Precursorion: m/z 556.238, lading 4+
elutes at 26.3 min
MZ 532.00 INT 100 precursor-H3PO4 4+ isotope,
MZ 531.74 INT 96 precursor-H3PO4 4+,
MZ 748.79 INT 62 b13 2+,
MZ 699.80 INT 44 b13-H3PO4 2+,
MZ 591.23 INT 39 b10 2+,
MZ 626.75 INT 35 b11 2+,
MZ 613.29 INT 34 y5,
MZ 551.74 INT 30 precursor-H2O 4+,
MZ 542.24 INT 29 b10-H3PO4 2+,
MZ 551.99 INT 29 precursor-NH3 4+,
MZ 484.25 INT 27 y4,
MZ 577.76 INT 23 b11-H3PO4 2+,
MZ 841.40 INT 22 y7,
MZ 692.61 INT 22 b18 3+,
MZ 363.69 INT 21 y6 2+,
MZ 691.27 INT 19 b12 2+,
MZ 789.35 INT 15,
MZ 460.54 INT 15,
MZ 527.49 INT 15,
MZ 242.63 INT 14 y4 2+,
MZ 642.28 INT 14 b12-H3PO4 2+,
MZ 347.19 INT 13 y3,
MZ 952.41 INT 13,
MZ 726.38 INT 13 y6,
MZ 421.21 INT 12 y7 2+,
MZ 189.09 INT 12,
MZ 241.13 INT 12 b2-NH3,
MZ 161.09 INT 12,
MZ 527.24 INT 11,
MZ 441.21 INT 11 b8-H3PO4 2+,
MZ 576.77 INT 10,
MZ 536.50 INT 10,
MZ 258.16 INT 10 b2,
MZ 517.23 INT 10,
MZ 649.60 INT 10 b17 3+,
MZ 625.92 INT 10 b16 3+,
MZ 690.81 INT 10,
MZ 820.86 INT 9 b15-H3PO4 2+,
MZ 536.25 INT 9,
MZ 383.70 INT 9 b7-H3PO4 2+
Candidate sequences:
1. TRPGRES(+79.97)DSDAEDLEHAEK [firm]
PTMs: phosphorylation on S7
Explained intensity: 85%
Bond coverage: 10 of 18
Precursor neutral mass: 2220.923 Da

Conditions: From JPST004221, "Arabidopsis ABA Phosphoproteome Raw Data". Species: Arabidopsis thaliana. Recorded for this sample: strain: Col-0; genotype: wild type; material: root; treatment: abscisic acid (ABA); dose: 50 µM; time: 0 min; extract: phosphopeptide enrichment (HAMMOC). Proteins were proteolysed with trypsin. The measurements used Q Exactive as the mass spectrometer and HCD for fragmentation.